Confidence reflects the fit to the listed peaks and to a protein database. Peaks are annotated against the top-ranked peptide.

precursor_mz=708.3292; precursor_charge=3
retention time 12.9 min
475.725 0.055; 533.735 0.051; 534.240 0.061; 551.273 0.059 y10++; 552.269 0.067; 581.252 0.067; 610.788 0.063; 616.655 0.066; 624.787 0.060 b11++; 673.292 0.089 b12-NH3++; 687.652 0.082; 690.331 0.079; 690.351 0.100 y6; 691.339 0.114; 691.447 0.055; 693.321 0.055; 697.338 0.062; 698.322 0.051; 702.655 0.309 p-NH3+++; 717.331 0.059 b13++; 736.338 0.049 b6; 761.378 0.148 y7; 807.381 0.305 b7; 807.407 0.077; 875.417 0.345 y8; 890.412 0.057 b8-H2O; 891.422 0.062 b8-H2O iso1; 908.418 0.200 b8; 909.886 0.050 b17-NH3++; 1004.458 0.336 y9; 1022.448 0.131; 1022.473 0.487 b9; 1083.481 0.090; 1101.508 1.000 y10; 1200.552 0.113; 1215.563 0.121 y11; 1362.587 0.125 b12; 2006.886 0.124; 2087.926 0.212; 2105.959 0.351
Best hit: YREVMGATNPENADEGTIR
Conf.: 90%
Monoisotopic mass: 2121.9749 Da | Matched intensity: 66% | Cleavages seen: 8 of 18 | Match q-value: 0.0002 | Protein: Nucleoside diphosphate kinase (ndk, Q9A7M2) | Measured neutral mass: 2121.966 Da

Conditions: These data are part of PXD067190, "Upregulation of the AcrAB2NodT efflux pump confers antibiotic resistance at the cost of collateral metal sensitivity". Species: Caulobacter vibrioides. Exponential cultures treated 1 h with 190 µM CuSO4, fixed in paraformaldehyde, lysed by cell disruption with SDS; FASP digestion; nanoElute C18 nano-LC on timsTOF Pro with PASEF acquisition. The digesting enzyme was trypsin. For these measurements the instrument was timsTOF Pro.